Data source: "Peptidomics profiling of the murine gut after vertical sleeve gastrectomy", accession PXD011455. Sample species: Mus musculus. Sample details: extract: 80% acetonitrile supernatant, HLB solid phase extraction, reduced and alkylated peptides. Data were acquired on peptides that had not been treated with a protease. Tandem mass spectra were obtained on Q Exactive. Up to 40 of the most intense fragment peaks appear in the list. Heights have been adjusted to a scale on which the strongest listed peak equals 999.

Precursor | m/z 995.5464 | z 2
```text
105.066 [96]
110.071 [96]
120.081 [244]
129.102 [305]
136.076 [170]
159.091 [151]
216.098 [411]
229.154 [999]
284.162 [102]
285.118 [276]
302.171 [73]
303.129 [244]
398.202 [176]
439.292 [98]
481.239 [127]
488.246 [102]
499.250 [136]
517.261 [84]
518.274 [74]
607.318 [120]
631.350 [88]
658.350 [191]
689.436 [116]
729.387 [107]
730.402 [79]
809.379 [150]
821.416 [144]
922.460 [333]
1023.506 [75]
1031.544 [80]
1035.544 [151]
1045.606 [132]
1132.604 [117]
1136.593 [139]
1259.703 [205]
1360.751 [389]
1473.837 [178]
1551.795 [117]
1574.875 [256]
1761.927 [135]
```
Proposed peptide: SQSLTLTDVENLHLPLPL - 99%
Mods: none
Molecular formula: C89H148N22O29
Theoretical neutral mass: 1989.0783 Da
Cleavages seen: 10 of 17
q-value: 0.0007
Protein: Beta-casein (CSN2, P02666)
Residues whose order the peaks leave open: S1-Q2, D8-V9, E10-L12, H13-L14, P15-L16, P17-L18
Identified fragments: 229.15 [y2]; 439.29 [y4]; 689.44 [y6]; 1045.61 [y9]; 1259.70 [y11]; 1360.75 [y12]; 1473.84 [y13]; 1574.88 [y14]; 216.10 [b2]; 303.13 [b3]; 517.26 [b5]; 1551.80 [b14]; 1761.93 [b16]; 285.12 [b3-H2O]; 398.20 [b4-H2O]; 499.25 [b5-H2O]; 284.16 [int SLT-H2O]; 302.17 [int SLT]; 110.07 [H immonium]